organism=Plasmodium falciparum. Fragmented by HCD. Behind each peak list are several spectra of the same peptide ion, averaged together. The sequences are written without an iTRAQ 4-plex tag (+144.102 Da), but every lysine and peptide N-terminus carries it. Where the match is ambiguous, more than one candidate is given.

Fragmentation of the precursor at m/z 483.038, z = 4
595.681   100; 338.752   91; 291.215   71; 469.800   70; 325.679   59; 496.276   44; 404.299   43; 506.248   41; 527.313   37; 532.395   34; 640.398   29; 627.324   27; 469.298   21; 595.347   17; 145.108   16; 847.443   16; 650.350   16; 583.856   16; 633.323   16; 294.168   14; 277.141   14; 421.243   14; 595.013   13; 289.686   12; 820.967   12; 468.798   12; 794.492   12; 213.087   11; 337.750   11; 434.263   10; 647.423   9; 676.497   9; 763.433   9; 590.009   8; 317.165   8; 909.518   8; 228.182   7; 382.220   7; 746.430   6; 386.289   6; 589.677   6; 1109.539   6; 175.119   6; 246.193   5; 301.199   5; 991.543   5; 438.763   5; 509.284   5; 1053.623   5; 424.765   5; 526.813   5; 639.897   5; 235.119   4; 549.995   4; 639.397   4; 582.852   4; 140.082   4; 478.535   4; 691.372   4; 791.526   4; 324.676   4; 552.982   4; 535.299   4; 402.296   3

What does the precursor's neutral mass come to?
The value is 1928.123 Da, the product of (m/z − 1.00728) and 4.

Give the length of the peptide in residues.
12 amino acid residues.

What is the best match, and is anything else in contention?
HRPDLIDFDKLK
Conf.: 0.99

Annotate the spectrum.
338.75 y3^2; 291.22 y1; 469.80 y5^2; 325.68 b4^2; 496.28 b7^2; 404.30 y2; 527.31 y6^2; 640.40 y8^2; 627.32 b9^2; 145.11 intact tag; 650.35 b4; 583.86 y7^2; 633.32 b4-NH3; 421.24 b2-NH3; 213.09 int PD; 676.50 y3; 763.43 b5; 317.17 b4-NH3^2; 382.22 b5^2; 386.29 y2-H2O; 991.54 b7; 438.76 b6^2; 509.28 b10^3; 1053.62 y6; 550.00 y11^3; 478.54 parent-H2O^4; 791.53 y4; 535.30 int FDK

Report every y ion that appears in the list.
y1, y2, y3, y4, y5, y6, y7, y8 and y11.